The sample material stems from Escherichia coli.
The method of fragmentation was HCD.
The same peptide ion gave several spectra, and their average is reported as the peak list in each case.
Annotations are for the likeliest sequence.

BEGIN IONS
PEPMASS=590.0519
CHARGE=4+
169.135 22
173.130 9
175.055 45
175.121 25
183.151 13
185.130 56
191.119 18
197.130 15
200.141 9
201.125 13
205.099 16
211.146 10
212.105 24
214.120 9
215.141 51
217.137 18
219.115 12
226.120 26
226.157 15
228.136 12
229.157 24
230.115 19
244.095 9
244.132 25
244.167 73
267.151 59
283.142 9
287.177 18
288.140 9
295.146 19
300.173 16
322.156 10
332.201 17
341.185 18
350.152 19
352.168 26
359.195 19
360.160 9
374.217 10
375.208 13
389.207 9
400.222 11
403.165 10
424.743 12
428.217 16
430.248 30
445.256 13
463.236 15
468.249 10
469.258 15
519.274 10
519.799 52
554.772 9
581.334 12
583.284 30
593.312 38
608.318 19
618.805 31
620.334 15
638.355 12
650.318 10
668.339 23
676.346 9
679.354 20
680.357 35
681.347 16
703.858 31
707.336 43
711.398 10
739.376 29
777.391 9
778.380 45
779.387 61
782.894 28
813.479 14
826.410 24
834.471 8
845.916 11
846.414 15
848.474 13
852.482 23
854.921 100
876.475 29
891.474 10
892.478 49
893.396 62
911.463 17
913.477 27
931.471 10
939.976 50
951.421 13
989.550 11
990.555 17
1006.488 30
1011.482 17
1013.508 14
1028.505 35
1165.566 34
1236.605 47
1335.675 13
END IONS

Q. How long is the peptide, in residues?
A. The peptide has 22 residues.

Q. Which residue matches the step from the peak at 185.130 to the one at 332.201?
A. With a residue mass of 147.068, phenylalanine (F) matches the gap of 147.071.

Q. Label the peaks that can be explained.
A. y1 at 175.121, y3 at 469.258, y5 at 711.398, y7 at 913.477, y8 at 1028.505, y9 at 1165.566, y9^2 at 583.284, y10 at 1236.605, y10^2 at 618.805, y11 at 1335.675, y11^2 at 668.339, y12^2 at 703.858, y13^2 at 739.376, y14^2 at 782.894, y15^2 at 826.410, y16^2 at 854.921, y17^2 at 911.463, y18^2 at 939.976, y19^2 at 1013.508, b2 at 185.130, b3 at 332.201, y8-NH3 at 1011.482, y16-H2O^2 at 845.916, y16-NH3^2 at 846.414, internal SAA-H2O at 212.105, internal GLG at 228.136, internal SAA at 230.115, internal FFG at 352.168, internal FGLG at 375.208

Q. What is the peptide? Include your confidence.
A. IAFFGLGSSAAVAHDAMNKFFR (prob. 99%)